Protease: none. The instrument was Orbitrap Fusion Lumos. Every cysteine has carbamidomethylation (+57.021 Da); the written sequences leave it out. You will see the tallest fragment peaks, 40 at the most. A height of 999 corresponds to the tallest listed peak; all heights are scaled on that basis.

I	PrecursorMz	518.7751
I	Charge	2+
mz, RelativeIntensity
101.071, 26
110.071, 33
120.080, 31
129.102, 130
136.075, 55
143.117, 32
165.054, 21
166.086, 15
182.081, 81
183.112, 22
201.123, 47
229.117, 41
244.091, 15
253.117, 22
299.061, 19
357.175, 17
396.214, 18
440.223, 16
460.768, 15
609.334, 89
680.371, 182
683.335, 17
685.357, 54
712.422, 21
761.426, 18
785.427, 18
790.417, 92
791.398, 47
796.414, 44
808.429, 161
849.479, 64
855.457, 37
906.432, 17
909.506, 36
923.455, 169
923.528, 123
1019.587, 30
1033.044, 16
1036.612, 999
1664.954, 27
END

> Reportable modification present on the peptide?
No, none to report.

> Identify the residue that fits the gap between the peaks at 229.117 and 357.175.
Between the peaks lies a gap of 128.058, matching glutamine (Q), for which the residue mass is 128.059.

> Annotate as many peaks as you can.
101.071  immonium Q
136.075  immonium Y
182.081  y1
201.123  a2
229.117  b2
253.117  y2
357.175  b3
609.334  y5
680.371  y6
685.357  b6
790.417  y7-H2O
791.398  y7-NH3
808.429  y7
855.457  b8
906.432  y8-NH3
923.455  y8

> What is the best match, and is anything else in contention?
LDQATRVAY
Est. probability: 99%

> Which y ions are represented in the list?
y1, y2, y5, y6, y7 and y8.

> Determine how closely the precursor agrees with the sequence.
The calculated m/z comes out at 518.7747, for an error of +0.7 ppm.

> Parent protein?
Structural maintenance of chromosomes protein 4 (SMC4, Q9NTJ3, Homo sapiens), residues 721 to 729.

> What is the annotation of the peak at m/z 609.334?
m/z 609.334 is labelled y5, which refers to the last 5 residues (TRVAY), charge 1+.